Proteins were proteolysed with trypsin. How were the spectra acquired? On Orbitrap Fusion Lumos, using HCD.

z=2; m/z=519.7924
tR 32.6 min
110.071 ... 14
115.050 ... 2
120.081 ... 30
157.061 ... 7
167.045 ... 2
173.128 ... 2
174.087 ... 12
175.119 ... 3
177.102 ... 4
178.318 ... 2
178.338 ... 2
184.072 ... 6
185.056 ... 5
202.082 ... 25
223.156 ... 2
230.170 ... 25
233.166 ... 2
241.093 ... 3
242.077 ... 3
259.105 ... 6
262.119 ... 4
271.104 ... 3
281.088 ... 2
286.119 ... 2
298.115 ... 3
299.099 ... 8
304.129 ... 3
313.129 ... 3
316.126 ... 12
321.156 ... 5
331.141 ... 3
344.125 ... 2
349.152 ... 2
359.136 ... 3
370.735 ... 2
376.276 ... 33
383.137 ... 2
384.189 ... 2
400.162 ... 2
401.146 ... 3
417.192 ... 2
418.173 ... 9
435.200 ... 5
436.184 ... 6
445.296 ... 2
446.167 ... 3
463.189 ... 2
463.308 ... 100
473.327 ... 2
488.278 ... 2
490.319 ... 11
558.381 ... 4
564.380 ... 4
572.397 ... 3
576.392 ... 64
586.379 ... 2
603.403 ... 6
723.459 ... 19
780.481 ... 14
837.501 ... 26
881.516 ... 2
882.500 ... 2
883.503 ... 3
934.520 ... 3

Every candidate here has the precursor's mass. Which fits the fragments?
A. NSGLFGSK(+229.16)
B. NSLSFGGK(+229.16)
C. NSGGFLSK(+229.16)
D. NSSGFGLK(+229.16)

Answer: C
For the b and y ions, the match counts are 6 for A, 4 for B, 10 for C and 3 for D.

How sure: secure, 99%
Peak annotations: 376.276 y1; 463.308 y2; 576.392 y3; 723.459 y4; 780.481 y5; 837.501 y6; 202.082 b2; 259.105 b3; 316.126 b4; 463.189 b5; 445.296 y2-H2O; 558.381 y3-H2O; 184.072 b2-H2O; 185.056 b2-NH3; 241.093 b3-H2O; 242.077 b3-NH3; 298.115 b4-H2O; 299.099 b4-NH3; 446.167 b5-NH3; 174.087 a2; 435.200 a5; 115.050 int GG; 262.119 int GGF; 349.152 int SGGF; 120.081 imm F; 230.170 tag ion